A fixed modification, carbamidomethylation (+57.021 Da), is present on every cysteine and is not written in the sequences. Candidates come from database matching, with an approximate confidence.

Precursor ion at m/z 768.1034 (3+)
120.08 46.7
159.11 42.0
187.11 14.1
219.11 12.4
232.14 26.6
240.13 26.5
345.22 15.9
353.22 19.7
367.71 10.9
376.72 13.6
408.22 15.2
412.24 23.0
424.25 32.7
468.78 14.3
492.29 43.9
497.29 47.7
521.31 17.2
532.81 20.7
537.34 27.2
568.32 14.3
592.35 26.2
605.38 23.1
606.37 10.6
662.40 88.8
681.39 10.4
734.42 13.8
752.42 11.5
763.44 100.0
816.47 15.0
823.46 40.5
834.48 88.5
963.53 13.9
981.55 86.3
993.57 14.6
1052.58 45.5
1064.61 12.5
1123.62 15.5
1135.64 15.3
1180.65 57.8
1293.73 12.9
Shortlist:
* SVPAALALGSAALGAAFATGLFLGR, probability 99%
Theoretical neutral mass: 2301.2845 Da; Bond coverage: 13 of 24; Source protein: Catechol O-methyltransferase domain-containing protein 1 (COMTD1, Q86VU5); Position in protein: 9-33
Fragment ions: 232.14 is y2 | 345.22 is y3 | 492.29 is y4 | 605.38 is y5 | 662.40 is y6 | 763.44 is y7 | 834.48 is y8 | 981.55 is y9 | 1052.58 is y10 | 1123.62 is y11 | 1180.65 is y12 | 1293.73 is y13 | 187.11 is b2 | 816.47 is y8-H2O | 963.53 is y9-H2O | 408.22 is b5-H2O | 521.31 is b6-H2O | 592.35 is b7-H2O | 159.11 is a2 | 219.11 is internal AF | 240.13 is internal PAA | 353.22 is internal PAAL | 424.25 is internal PAALA | 537.34 is internal PAALAL | 120.08 is imm(F)

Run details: The sample was taken from Homo sapiens. The fragments were produced by HCD.